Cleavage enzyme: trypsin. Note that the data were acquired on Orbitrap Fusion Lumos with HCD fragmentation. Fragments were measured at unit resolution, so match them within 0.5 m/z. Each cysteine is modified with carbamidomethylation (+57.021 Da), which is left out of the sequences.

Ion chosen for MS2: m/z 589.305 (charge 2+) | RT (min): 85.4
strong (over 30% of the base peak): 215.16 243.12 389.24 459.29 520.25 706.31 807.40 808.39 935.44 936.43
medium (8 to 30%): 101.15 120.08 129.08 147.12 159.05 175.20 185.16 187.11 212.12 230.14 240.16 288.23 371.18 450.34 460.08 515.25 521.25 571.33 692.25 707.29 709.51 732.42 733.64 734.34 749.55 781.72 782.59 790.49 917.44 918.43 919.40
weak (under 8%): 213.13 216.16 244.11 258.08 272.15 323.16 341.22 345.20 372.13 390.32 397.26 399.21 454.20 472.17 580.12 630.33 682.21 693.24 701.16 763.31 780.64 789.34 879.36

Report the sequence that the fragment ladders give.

The precursor is at m/z 589.305, its charge is 2+, and its neutral mass is 1176.595 Da.

y ions read from the C-terminal end; the starting point is water plus a proton (19.018):
y1 175.20: +156.18 = R
y2 288.23: +113.03 = L/I
y3 389.24: +101.01 = T
y4 520.25: +131.01 = M
y5 706.31: +186.06 = W
y6 807.40: +101.09 = T
y7 935.44: +128.04 = K/Q
From the last y ion to the intact peptide (MH+): 242.16 = a gap that may be E + L/I, or K/Q + N (this step gives no order)

Reading from the N-terminal end, the b series starts at a proton (1.007):
b2 243.12: +242.11 = a gap that may be E + L/I, or K/Q + N (this step gives no order)
b3 371.18: +128.06 = K/Q
b4 472.17: +100.99 = T
b6 789.34: +317.17 = a gap that may be M + W (this step gives no order)
What remains between the final b ion and the whole peptide (MH+, less water)? 370.25 = a stretch that the mass alone does not identify

These steps get as far as <242.11>(K/Q)TWMTLR, leaving the gaps open. Read L as L or I.

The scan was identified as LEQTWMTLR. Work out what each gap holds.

242.11 = LE (calculated 242.127)
Its calculated mass is 1176.596 Da, and the precursor gives 1176.595.

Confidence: 99%
Fragment assignments: 175.20 [y1]; 288.23 [y2]; 389.24 [y3]; 520.25 [y4]; 706.31 [y5]; 807.40 [y6]; 935.44 [y7]; 243.12 [b2]; 371.18 [b3]; 472.17 [b4]; 789.34 [b6]; 917.44 [y7-H2O]; 918.43 [y7-NH3]; 454.20 [b4-H2O]; 215.16 [a2]; 630.33 [a5]; 159.05 [W immonium]; 390.32 [y3 isotope]; 521.25 [y4 isotope]; 707.29 [y5 isotope]; 808.39 [y6 isotope]; 919.40 [y7-NH3 isotope]; 936.43 [y7 isotope]